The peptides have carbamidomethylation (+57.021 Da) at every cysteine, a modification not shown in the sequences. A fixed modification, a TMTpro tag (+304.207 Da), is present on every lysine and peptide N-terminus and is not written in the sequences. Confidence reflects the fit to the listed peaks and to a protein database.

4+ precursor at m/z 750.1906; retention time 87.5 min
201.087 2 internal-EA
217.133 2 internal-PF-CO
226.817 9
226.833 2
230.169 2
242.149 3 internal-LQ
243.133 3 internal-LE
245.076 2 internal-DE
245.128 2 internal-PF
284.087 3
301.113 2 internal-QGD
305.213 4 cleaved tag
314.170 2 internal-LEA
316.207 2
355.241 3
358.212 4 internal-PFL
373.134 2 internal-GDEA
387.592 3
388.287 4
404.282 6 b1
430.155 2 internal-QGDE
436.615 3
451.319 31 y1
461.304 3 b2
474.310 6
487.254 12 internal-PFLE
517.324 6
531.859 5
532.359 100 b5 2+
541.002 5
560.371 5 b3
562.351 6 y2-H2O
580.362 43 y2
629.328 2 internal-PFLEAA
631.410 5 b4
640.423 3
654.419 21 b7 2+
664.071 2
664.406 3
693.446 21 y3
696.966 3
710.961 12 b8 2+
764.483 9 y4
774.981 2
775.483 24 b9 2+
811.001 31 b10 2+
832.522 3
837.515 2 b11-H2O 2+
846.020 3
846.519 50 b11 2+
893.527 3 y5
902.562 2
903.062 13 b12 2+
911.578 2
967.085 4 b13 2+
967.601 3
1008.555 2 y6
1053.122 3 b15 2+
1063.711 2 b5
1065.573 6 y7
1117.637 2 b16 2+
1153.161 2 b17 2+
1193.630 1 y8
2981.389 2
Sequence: VGVAKPFLEAALQGDEALEK - 99%
Calculated mass: 2996.7368 Da; Error: -1.2 ppm; Matched intensity: 85%; Backbone bonds with an ion: 18 of 19; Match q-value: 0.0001; From protein: Isopentenyl-diphosphate delta-isomerase (fni, Q6MMK2); Residues: 297-316

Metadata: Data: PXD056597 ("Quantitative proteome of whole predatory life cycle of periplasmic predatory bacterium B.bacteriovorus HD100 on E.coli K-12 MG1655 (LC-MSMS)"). Sample organism: Bdellovibrio bacteriovorus HD100. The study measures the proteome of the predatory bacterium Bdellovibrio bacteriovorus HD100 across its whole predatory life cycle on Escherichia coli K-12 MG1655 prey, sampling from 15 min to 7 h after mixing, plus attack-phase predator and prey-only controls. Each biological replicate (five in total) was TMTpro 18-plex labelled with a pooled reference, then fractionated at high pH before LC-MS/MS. Sample conditions: strain: HD100 and K-12 MG1655; material: cell pellet; genotype: wild type; medium: Ca/HEPES buffer. Digest: trypsin. The data come from Orbitrap Fusion Lumos.